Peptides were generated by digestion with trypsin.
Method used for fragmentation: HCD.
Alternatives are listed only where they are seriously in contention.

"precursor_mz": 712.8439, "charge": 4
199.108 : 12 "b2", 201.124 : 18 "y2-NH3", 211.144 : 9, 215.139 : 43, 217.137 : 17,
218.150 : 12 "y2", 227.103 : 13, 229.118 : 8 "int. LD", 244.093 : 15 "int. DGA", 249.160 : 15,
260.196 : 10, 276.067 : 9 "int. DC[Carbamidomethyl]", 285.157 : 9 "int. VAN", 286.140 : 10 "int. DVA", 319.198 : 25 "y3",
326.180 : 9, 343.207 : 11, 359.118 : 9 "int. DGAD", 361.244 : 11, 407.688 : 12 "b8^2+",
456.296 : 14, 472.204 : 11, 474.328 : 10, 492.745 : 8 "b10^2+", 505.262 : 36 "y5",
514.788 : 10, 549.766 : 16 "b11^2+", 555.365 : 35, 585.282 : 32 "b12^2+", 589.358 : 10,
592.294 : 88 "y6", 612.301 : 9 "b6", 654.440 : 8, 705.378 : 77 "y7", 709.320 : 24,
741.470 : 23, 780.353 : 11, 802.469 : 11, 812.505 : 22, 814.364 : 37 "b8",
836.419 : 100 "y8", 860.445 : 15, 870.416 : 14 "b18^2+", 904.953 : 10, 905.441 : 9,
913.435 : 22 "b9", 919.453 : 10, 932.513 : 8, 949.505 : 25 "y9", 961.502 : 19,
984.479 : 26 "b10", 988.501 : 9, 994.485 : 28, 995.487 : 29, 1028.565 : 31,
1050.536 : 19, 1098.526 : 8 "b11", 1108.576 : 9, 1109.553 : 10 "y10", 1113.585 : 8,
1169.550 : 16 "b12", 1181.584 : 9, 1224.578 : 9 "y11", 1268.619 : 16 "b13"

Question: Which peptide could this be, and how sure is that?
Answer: PTRAEGSDVANAVLDGADC[Carbamidomethyl]IMLSGETAK
Posterior probability: 99%

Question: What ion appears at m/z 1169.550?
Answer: m/z 1169.550 = b12; the first 12 residues (PTRAEGSDVANA), charge 1+.

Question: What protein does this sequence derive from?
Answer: Pyruvate kinase PKM (PKM, P14618), residues 340 to 367.